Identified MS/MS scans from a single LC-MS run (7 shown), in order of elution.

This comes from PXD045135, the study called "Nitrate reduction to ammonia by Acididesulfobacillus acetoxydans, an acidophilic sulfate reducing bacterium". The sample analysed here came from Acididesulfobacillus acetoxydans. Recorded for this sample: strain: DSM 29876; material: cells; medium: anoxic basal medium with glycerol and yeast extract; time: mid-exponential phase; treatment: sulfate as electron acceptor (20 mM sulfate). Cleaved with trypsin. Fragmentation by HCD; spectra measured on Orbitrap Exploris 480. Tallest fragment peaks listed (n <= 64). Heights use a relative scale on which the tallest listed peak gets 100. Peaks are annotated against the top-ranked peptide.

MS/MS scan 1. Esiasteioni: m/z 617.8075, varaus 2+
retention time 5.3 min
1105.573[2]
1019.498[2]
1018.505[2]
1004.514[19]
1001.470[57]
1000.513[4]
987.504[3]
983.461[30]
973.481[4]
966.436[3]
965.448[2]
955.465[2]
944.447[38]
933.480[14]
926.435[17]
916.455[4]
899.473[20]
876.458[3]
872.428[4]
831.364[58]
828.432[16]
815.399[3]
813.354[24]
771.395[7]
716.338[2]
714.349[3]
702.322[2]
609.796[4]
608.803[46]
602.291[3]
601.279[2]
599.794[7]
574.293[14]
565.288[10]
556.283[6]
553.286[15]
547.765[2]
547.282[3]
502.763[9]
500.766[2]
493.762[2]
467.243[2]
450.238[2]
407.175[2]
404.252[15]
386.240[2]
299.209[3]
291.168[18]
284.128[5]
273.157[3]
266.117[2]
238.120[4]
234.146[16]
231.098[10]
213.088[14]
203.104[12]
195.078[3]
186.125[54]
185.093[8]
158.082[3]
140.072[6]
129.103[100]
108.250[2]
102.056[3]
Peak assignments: 234.146: y2+ +KS; 291.168: y3+ +G; 404.252: y4+ +L; 876.458: y8+; 933.480: y9+ +G; 467.243: y9++; 1004.514: y10+ +A; 502.763: y10++; 1105.573: y11+ +T; 553.286: y11++; 231.098: b2+ +ET; 602.291: b6+; 716.338: b7+ +N; 831.364: b8+ +D; 944.447: b9+ +L; 1001.470: b10+ +G; 565.288: b11++ +K; 273.157: y3-H2O+; 386.240: y4-H2O+; 916.455: y9-NH3+; 493.762: y10-H2O++; 213.088: b2-H2O+; 284.128: b3-H2O+; 813.354: b8-H2O+; 407.175: b8-H2O++; 926.435: b9-H2O+; 983.461: b10-H2O+; 556.283: b11-H2O++; 102.056: a1+; 203.104: a2+; 574.293: a6+; 973.481: a10+; 608.803: p-H2O++; 186.125: internal GK; 299.209: internal LGK
Potential peptides:
1) ETAGSRNDLGKS (near certain)
Modified residues: none; Error: +4.5 ppm; Observed mass: 1233.600 Da

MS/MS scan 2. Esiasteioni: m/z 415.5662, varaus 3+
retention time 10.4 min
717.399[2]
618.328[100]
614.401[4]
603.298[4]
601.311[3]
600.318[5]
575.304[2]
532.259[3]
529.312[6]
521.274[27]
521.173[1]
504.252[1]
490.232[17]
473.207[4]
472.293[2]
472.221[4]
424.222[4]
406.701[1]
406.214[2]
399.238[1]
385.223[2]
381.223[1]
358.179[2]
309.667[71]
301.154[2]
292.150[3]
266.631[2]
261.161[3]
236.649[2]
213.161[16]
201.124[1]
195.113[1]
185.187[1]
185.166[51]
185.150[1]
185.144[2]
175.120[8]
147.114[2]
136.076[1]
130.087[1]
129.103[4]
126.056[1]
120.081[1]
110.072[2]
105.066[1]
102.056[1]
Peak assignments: 175.120: y1+ +R; 472.293: y4+ +PVT; 236.649: y4++; 529.312: y5+ +G; 385.223: b3+ +RVE; 532.259: b4+ +M[Oxidation]; 266.631: b4++; 603.298: b5+ +A; 120.081: b2-NH3++; 575.304: a5+; 102.056: E immonium
Potential peptides:
1) RVEM[Oxidation]ALGPVTR (very likely)
Modified residues: oxidation on M4; Error: +4.9 ppm; Observed mass: 1243.677 Da

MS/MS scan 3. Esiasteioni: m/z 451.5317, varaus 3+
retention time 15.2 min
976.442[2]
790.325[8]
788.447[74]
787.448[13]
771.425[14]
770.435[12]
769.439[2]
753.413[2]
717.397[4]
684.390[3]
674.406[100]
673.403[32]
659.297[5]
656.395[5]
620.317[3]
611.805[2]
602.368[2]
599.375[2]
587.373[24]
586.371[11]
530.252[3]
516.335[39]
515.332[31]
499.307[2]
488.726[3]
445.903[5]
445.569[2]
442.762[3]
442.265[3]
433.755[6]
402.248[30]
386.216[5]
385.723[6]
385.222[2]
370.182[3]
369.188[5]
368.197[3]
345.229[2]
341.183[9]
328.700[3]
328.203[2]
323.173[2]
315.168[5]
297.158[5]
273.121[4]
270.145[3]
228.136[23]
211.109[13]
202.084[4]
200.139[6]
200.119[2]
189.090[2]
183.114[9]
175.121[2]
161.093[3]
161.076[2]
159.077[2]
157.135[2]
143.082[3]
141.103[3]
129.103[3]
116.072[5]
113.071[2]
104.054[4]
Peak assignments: 175.121: y1+ +R; 530.252: y4+ +MSH; 659.297: y5+ +E; 790.325: y6+ +M; 976.442: y8+ +SV; 488.726: y8++; 189.090: b2+ +ST; 161.093: a2+; 104.054: M immonium
Potential peptides:
1) STGMSVMEMSHR (very likely)
Modified residues: none; Error: +3.7 ppm; Observed mass: 1351.573 Da
Looks chimeric with: INSALGLRG, charge 2, m/z 450.77; its peaks: 228.136: b2+; 315.168: b3+; 345.229: y3+; 402.248: y4+; 515.332: y5+; 586.371: y6+; 673.403: y7+; 787.448: y8+

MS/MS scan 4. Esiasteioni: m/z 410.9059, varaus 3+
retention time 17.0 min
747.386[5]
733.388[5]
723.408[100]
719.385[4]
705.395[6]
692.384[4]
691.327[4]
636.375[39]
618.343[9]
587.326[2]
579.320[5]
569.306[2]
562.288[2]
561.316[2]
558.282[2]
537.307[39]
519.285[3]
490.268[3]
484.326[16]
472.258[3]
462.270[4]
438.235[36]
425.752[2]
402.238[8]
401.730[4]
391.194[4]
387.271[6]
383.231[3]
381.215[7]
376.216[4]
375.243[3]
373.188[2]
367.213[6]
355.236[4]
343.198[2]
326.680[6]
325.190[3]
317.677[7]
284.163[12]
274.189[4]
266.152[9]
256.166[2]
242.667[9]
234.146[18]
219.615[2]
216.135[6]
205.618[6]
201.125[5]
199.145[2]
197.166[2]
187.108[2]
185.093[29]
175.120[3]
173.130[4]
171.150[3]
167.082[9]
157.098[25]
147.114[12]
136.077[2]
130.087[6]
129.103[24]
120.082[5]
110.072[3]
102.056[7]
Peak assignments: 175.120: y1+ +R; 274.189: y2+ +V; 387.271: y3+ +L; 484.326: y4+ +P; 242.667: y4++; 561.316: b5+; 618.343: b6+ +G; 747.386: b7+ +E; 719.385: a7+; 102.056: E immonium; 120.082: F immonium
Potential peptides:
1) FRVTGGEPLVR (very likely)
Modified residues: none; Error: +6.3 ppm; Observed mass: 1229.696 Da

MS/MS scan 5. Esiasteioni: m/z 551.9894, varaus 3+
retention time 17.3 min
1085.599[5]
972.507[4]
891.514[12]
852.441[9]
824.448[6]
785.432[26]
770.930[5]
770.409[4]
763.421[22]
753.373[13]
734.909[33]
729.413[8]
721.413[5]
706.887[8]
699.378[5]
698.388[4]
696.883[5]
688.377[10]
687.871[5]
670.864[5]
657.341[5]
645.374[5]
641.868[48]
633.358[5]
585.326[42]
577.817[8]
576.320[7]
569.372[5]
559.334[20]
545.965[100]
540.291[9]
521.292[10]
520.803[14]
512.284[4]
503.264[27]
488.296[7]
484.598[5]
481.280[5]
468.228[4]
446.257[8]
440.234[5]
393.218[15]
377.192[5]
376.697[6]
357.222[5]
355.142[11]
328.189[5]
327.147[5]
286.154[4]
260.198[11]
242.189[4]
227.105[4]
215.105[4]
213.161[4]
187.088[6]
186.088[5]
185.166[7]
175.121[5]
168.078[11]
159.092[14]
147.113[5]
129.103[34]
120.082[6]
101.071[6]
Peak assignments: 147.113: y1+ +K; 260.198: y2+ +L; 729.413: y6+; 972.507: y8+ +EN; 1085.599: y9+ +I; 706.887: y12++ +DVI; 770.930: y13++ +K; 242.189: b2+ +IK; 569.372: b5+ +DVI; 576.320: b10++; 129.103: y1-H2O+
Potential peptides:
1) IKDVIIENPEKDLK (very likely)
Modified residues: none; Error: +6.9 ppm; Observed mass: 1652.946 Da
Looks chimeric with: QGWLERVPEAANRK, charge 3, m/z 551.97; its peaks: 186.088: b2+; 488.296: y4+; 559.334: y5+; 688.377: y6+; 785.432: y7+

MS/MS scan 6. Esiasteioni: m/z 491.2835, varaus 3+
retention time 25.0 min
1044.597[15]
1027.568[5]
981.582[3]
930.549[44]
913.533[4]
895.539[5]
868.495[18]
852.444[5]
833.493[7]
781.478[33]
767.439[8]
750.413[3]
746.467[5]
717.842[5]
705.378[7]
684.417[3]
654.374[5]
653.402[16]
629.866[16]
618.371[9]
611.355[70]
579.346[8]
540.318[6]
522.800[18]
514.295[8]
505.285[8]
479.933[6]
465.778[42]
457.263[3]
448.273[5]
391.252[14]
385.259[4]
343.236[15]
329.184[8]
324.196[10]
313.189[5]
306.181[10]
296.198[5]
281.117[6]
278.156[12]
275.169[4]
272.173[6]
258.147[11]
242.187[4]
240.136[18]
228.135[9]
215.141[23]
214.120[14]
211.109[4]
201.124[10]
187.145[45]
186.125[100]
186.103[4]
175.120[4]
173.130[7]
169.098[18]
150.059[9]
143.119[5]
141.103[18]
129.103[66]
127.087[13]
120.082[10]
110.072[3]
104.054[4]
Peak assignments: 150.059: y1+ +M; 278.156: y2+ +K; 505.285: y4+ +NL; 618.371: y5+ +L; 746.467: y6+ +K; 833.493: y7+ +S; 930.549: y8+ +P; 465.778: y8++; 1044.597: y9+ +N; 522.800: y9++; 579.346: y10++ +L; 629.866: y11++ +T; 214.120: b2+ +NV; 913.533: y8-NH3+; 457.263: y8-NH3++; 1027.568: y9-NH3+; 514.295: y9-NH3++; 186.125: a2+; 313.189: internal PSK; 329.184: internal TLN; 540.318: internal PSKLN; 653.402: internal PSKLNL; 104.054: M immonium
Potential peptides:
1) NVTLNPSKLNLKM (near certain)
Modified residues: none; Error: +4.0 ppm; Observed mass: 1470.829 Da

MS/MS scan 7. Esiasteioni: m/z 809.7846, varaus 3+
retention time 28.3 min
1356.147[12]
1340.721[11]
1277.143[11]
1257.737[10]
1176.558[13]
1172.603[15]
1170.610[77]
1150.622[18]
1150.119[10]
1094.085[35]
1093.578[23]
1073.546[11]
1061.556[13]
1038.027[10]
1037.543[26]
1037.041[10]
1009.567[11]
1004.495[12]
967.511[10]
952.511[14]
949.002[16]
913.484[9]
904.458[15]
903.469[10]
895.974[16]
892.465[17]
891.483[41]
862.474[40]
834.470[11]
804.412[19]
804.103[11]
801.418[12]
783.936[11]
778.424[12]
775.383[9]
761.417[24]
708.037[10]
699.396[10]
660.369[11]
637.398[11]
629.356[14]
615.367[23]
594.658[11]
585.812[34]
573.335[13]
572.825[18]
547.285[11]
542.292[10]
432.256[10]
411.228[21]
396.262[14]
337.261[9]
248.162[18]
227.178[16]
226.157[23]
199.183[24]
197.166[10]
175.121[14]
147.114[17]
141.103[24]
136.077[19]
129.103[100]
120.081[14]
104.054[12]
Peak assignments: 147.114: y1+ +K; 248.162: y2+ +T; 411.228: y3+ +Y; 637.398: y5+ +LI; 1073.546: y9+; 1170.610: y10+ +P; 585.812: y10++; 1340.721: y12+ +GL; 1037.041: y19++; 1093.578: y20++ +L; 1150.119: y21++ +L; 699.396: b7+; 862.474: b8+ +Y; 572.825: b11++ +PKG; 1257.737: b12+ +L; 629.356: b12++; 895.974: b17++; 952.511: b18++ +L; 129.103: y1-H2O+; 337.261: b3-H2O+; 804.103: p-NH3+++; 396.262: internal PKGL; 136.077: Y immonium; 1094.085: y20++ iso1; 1150.622: y21++ iso1
Potential peptides:
1) KLLSEAGYPKGLPGTYDLIYTK (near certain)
Modified residues: none; Error: +9.2 ppm; Observed mass: 2426.332 Da